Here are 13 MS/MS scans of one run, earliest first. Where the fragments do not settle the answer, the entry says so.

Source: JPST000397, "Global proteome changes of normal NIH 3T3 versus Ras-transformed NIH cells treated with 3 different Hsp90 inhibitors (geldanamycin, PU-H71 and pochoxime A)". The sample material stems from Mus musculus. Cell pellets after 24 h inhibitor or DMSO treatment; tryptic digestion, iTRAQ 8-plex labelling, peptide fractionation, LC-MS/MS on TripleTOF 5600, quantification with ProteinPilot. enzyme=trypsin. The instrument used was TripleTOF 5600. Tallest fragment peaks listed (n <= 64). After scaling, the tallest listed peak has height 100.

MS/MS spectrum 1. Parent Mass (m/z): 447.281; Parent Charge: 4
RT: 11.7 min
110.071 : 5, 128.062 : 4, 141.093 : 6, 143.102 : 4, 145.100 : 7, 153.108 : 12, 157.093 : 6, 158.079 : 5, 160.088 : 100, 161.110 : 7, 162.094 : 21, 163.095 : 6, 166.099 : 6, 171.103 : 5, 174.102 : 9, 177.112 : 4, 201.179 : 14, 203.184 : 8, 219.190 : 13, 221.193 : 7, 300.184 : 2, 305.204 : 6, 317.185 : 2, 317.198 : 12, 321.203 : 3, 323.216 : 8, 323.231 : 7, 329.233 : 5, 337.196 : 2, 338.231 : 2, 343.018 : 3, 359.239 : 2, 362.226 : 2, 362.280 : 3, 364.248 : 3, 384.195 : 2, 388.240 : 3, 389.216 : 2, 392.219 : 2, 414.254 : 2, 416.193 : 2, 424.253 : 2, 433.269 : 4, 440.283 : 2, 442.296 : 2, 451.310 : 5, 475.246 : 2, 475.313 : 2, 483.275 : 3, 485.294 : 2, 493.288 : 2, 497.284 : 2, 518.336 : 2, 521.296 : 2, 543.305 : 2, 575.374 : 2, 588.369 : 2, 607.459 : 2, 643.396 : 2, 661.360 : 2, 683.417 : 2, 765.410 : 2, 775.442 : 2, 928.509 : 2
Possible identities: unassigned

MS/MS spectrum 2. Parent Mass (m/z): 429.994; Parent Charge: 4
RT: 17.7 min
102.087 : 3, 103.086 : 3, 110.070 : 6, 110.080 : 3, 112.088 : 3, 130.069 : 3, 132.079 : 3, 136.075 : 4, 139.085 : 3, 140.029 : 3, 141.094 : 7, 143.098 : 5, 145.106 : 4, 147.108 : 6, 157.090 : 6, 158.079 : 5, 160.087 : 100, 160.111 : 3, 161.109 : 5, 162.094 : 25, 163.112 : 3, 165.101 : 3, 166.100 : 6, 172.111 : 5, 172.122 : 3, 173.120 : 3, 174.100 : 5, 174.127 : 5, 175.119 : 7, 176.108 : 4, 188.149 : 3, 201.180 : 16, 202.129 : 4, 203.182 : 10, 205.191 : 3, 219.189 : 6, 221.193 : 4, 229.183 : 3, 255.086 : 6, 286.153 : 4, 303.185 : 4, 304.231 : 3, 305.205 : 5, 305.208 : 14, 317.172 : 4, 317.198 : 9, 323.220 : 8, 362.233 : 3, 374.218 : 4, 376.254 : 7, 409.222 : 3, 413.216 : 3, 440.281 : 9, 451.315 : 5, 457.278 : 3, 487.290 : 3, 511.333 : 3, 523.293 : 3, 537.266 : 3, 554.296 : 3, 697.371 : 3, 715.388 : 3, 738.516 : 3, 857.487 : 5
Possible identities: unknown

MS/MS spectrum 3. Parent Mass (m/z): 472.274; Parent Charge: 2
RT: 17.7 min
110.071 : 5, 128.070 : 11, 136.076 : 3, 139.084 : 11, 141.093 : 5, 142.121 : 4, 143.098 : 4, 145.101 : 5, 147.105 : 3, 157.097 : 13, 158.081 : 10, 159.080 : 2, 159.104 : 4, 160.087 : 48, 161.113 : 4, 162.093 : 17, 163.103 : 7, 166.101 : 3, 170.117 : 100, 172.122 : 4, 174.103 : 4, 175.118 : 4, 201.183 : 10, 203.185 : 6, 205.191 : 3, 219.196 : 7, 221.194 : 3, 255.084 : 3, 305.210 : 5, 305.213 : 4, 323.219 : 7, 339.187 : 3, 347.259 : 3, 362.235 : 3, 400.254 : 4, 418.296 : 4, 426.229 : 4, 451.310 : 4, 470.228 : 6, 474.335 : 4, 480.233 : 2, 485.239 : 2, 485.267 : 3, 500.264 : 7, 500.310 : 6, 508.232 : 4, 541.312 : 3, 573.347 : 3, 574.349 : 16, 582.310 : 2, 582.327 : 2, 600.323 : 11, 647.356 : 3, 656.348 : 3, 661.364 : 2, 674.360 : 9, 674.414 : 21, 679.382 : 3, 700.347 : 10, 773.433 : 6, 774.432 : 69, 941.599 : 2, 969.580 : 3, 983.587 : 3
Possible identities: unknown

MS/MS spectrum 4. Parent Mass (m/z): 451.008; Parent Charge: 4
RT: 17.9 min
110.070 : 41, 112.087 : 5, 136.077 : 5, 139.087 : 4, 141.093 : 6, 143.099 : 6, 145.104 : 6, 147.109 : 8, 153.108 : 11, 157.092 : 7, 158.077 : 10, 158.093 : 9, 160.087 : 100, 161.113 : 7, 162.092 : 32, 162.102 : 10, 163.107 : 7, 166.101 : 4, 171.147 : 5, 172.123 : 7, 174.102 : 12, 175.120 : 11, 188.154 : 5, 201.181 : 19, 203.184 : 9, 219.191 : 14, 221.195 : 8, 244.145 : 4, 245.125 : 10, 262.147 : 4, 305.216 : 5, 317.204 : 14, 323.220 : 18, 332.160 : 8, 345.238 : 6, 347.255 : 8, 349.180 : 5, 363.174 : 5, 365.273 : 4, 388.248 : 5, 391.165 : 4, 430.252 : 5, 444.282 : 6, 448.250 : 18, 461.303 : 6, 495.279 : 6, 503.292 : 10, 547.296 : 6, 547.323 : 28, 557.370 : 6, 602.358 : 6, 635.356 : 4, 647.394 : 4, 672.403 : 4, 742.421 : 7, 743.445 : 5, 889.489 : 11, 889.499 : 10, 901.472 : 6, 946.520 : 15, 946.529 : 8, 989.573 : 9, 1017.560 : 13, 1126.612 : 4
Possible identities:
* [iTRAQ8plex]-RLAEDGAHVVVSSR with an M+1 precursor: 90%
Elemental formula: C69[13C]7H130N25[15N]O24; Bonds covered: 9 of 13; Residues the ladder does not order: R1-A3, E4-D5, H8-V9
Identified fragments:
110.070 → immonium H
112.087 → immonium R-NH3
158.093 → y(1)-NH3
175.120 → y(1)
244.145 → y(2)-H2O
245.125 → y(2)-NH3
262.147 → y(2)
323.220 → b(3)^2
332.160 → y(3)-NH3
349.180 → y(3)
448.250 → y(4)
547.323 → y(5)
557.370 → b(2)-NH3
889.499 → b(5)
946.529 → b(6)
1017.560 → b(7)

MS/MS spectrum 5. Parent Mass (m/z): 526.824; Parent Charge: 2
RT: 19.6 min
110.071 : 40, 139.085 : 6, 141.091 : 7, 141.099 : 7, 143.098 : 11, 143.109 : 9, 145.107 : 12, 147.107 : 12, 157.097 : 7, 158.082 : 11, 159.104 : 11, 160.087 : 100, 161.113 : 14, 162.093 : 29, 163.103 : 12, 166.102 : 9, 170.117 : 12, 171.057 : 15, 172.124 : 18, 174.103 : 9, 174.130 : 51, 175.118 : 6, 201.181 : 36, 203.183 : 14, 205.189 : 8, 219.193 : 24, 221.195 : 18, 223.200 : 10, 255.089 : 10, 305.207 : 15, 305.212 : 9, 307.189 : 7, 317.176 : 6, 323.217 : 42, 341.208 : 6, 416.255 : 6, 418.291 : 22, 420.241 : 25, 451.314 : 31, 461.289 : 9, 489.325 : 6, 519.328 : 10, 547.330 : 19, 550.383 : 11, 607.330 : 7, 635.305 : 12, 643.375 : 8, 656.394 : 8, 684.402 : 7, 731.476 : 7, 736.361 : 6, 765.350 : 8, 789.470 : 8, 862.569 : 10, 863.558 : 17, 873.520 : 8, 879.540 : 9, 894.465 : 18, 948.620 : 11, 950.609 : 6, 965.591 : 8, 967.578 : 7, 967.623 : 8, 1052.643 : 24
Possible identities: no peptide assigned

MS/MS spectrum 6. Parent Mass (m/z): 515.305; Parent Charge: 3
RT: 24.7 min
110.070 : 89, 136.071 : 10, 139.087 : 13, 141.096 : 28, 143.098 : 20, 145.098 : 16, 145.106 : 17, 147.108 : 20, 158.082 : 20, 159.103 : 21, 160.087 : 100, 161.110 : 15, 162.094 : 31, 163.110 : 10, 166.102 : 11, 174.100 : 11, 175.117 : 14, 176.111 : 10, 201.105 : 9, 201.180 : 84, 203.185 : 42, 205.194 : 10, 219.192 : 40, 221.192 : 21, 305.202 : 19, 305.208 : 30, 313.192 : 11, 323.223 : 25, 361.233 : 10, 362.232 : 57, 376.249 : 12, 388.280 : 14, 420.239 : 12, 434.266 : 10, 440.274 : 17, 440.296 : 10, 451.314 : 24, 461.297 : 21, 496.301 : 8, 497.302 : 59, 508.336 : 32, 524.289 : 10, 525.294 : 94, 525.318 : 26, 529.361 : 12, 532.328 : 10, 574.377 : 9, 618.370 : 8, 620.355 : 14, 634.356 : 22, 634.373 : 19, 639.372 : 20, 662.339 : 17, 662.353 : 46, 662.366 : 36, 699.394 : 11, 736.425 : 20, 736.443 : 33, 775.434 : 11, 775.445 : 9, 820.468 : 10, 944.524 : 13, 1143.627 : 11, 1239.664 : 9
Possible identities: unidentified

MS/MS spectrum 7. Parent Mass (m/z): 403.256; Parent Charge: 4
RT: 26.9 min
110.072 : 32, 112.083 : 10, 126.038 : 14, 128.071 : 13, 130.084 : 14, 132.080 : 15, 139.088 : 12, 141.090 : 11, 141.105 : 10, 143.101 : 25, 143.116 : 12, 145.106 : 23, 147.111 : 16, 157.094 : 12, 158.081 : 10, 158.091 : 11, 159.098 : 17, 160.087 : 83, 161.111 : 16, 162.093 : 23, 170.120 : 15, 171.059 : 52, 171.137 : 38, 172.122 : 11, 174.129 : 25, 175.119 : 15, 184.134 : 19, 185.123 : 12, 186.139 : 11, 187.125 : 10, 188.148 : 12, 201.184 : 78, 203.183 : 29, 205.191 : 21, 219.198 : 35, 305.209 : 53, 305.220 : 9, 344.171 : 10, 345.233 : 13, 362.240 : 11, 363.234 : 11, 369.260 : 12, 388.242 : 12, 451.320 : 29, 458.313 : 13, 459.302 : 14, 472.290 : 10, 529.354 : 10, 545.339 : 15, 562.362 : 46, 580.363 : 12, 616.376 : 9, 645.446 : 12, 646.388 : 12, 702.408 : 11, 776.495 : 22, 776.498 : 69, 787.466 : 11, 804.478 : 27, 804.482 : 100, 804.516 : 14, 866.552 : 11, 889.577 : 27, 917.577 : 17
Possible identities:
* [iTRAQ8plex]-TRLEILEK[iTRAQ8plex]: 75%
Identified fragments:
451.320 → y(1)
545.339 → b(2)-NH3
562.362 → b(2)
580.363 → y(2)
776.495 → a(4)
787.466 → b(4)-NH3
804.482 → b(4)
889.577 → a(5)
917.577 → b(5)

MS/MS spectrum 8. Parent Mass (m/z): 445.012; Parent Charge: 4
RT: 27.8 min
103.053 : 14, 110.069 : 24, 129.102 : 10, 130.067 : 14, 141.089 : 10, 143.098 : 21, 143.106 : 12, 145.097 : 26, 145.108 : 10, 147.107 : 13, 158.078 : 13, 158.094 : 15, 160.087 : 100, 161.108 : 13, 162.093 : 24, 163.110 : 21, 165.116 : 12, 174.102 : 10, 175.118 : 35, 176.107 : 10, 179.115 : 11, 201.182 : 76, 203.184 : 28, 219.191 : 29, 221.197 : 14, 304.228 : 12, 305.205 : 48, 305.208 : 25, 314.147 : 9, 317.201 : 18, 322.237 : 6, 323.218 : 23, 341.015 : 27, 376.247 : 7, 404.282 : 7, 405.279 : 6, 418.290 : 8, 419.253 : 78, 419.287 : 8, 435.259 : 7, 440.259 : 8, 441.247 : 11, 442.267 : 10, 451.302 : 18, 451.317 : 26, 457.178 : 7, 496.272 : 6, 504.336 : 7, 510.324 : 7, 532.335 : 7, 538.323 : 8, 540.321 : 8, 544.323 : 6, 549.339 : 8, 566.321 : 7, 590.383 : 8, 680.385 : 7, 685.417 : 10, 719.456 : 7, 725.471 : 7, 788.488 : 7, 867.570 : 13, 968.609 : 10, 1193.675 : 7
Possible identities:
* [iTRAQ8plex]-NFNETFLK[iTRAQ8plex]R: 80%
Identified fragments:
158.094 → y(1)-NH3
175.118 → y(1)
305.208 → cleaved tag
419.253 → b(1)
538.323 → a(2)
540.321 → y(6)-H2O^2
549.339 → y(6)^2
566.321 → b(2)
590.383 → y(2)-NH3
867.570 → y(4)
968.609 → y(5)
1193.675 → y(7)-H2O

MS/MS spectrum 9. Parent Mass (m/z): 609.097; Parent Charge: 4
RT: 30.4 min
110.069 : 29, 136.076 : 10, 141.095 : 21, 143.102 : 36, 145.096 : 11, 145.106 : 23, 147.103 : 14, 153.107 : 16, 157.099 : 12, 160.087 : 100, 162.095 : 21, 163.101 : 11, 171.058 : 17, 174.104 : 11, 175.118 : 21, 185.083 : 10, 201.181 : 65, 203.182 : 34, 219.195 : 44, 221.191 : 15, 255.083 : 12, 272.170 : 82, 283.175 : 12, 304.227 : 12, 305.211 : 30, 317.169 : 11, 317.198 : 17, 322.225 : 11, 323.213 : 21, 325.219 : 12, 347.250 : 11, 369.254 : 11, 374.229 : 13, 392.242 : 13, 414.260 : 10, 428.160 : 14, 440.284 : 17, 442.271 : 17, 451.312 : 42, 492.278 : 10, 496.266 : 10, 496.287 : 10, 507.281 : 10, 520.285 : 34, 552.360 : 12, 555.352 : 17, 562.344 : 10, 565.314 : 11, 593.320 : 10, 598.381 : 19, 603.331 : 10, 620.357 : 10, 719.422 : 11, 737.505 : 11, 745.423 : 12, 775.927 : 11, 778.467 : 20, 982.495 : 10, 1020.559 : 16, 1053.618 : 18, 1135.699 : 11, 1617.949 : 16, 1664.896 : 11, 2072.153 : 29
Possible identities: no reliable match

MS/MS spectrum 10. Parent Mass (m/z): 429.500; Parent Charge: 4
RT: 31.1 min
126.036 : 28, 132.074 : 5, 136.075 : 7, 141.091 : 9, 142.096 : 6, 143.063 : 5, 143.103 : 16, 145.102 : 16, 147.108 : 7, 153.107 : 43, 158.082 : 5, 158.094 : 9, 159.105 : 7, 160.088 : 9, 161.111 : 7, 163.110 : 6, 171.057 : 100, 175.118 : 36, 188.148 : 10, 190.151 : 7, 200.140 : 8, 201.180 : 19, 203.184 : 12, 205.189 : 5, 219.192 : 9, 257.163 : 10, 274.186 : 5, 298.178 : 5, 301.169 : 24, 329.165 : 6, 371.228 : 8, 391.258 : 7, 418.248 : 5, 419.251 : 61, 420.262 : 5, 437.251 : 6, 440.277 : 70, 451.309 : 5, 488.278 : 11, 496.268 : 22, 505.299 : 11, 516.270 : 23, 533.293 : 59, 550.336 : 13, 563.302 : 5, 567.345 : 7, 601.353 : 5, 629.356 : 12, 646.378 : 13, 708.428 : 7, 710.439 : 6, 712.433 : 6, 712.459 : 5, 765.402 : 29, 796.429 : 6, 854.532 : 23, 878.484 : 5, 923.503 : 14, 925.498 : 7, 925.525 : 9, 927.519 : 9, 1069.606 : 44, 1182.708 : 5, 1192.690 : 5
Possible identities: no reliable match

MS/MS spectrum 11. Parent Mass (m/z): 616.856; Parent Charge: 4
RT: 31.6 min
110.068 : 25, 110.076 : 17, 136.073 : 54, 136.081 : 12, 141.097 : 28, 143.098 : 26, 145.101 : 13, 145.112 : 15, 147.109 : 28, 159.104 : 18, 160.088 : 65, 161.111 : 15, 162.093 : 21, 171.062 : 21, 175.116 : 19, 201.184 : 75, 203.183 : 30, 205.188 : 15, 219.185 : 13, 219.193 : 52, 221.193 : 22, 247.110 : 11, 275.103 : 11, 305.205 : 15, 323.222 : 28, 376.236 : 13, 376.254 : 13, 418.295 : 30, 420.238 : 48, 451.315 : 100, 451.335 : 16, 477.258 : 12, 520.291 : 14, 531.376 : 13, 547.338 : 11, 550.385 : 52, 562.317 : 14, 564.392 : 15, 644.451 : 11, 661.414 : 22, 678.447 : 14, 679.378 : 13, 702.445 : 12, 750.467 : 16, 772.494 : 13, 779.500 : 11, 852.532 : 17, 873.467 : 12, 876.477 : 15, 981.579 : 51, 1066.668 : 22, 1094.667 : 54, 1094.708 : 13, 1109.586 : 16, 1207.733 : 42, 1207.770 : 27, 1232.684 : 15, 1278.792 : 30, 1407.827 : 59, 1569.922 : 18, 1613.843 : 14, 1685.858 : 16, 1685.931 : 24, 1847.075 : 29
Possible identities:
* [iTRAQ8plex]-DK[iTRAQ8plex]EIIAEYDTQVK[iTRAQ8plex]: 95%
Elemental formula: C89[13C]21H182N25[15N]3O34; Bonds covered: 11 of 12; Residues the ladder does not order: Y8-D9
Identified fragments:
136.073 → immonium Y
420.238 → b(1)
451.315 → y(1)
520.291 → y(6)-H2O^2
550.385 → y(2)
661.414 → y(3)-NH3
678.447 → y(3)
779.500 → y(4)
852.532 → b(2)
981.579 → b(3)
1066.668 → a(4)
1094.667 → b(4)
1207.733 → b(5)
1278.792 → b(6)
1407.827 → b(7)
1685.931 → b(9)

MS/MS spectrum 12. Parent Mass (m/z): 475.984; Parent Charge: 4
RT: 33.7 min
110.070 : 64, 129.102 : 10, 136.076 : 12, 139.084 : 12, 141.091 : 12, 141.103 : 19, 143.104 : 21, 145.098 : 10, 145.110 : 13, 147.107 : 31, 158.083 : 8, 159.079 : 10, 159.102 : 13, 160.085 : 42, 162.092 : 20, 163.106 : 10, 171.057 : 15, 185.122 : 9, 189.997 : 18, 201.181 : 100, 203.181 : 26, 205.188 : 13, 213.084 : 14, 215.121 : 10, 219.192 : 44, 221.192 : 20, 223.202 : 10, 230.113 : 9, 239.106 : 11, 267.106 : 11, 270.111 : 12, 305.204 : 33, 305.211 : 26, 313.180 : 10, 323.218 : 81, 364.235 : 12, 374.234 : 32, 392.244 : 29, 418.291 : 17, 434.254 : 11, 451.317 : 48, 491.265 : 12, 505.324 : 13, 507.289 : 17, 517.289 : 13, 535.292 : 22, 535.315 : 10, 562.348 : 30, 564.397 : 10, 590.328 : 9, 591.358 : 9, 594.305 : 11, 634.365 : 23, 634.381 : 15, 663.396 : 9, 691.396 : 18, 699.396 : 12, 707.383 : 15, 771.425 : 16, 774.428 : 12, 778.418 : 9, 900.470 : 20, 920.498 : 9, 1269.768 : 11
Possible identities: unknown

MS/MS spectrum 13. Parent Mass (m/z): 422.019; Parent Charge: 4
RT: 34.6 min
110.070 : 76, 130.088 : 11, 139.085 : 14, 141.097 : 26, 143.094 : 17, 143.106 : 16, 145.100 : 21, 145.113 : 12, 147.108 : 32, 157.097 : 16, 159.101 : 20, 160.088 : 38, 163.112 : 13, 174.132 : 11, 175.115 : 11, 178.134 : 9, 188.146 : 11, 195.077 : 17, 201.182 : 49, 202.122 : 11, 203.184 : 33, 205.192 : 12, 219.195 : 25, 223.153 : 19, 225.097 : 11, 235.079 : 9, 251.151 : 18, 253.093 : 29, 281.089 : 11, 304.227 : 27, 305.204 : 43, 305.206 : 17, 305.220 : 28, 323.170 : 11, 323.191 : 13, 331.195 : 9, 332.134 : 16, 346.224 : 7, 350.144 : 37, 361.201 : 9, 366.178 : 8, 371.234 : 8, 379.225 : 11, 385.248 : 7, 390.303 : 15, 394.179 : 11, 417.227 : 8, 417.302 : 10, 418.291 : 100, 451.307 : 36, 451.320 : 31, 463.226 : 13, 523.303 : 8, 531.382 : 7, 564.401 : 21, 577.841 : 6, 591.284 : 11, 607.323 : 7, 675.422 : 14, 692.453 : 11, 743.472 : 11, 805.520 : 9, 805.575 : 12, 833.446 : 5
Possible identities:
* [iTRAQ8plex]-LLPDHLQLK[iTRAQ8plex]: 75%
Identified fragments:
110.070 → immonium H
350.144 → int PDH
366.178 → int DHL
390.303 → a(1)
418.291 → b(1)
451.320 → y(1)
463.226 → int LPDH
531.382 → b(2)
564.401 → y(2)
577.841 → y(7)^2
591.284 → int PDHLQ
675.422 → y(3)-NH3
692.453 → y(3)
743.472 → b(4)